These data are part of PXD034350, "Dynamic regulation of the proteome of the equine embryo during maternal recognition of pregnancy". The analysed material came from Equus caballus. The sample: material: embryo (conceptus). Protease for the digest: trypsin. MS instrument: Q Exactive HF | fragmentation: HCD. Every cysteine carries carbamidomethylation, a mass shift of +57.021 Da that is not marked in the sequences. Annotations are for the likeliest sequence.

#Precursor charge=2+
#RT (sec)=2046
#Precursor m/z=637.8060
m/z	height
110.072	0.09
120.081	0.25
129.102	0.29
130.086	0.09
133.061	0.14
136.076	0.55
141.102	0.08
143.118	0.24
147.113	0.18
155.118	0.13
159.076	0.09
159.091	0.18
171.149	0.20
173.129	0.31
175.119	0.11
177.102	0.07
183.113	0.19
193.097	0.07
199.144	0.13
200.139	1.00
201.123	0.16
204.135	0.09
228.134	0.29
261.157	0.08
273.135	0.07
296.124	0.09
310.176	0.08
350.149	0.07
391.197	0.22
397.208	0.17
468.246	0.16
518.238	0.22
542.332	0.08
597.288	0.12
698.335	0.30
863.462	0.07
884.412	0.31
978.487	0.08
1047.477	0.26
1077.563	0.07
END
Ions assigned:
y1-H2O: 129.102
y1-NH3: 130.086
immonium Y: 136.076
y1: 147.113
AS internal: 159.076
immonium W: 159.091
a2: 200.139
b2: 228.134
y2: 310.176
YW internal: 350.149
b3: 391.197
y3: 397.208
y4: 468.246
y5: 597.288
y6: 698.335
y7: 884.412
y8: 1047.477
Likeliest peptide: NLYWTEASYK [almost certain]
Formula: C60H83N13O18 | Calculated mass: 1273.5979 Da | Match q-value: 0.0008 | Protein: Low-density lipoprotein receptor-related protein 2 (LRP2, F6ZGI6) | Position in protein: 802-811 | Residues the ladder does not order: N1-L2
Probably co-isolated: VVVDFSSPNIAK (2+), giving b2 199.144, y5 542.332, y8 863.462, y9 978.487, y10 1077.563